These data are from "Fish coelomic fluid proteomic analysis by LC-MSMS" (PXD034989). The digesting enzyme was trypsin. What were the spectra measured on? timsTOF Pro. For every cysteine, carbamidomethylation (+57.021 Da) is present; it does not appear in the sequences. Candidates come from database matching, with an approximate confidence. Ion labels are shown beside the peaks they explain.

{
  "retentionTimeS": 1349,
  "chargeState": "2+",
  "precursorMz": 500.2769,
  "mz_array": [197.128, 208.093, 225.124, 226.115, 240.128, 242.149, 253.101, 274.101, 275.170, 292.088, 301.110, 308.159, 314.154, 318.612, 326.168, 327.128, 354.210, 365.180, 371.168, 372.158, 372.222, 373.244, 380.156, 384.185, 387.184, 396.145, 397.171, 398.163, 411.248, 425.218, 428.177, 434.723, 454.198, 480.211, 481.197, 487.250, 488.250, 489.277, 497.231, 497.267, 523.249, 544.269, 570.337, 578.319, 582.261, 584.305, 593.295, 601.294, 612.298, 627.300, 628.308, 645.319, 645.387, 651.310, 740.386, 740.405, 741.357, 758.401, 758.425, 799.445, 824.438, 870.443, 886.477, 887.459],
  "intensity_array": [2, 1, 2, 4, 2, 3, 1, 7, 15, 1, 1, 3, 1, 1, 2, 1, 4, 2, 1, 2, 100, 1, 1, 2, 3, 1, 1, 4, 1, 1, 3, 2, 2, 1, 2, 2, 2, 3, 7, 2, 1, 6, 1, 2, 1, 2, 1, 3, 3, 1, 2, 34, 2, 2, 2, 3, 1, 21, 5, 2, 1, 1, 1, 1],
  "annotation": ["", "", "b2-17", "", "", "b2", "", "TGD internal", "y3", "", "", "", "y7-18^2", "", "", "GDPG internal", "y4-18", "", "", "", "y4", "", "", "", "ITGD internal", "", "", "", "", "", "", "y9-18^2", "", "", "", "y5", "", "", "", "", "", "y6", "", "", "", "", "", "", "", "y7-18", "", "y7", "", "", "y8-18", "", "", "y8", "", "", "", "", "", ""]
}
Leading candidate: LQITGDPGAK (99%)
PTMs: none; Precursor error: -0.4 ppm; Backbone bonds with an ion: 6 of 9; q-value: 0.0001; Measured neutral mass: 998.539 Da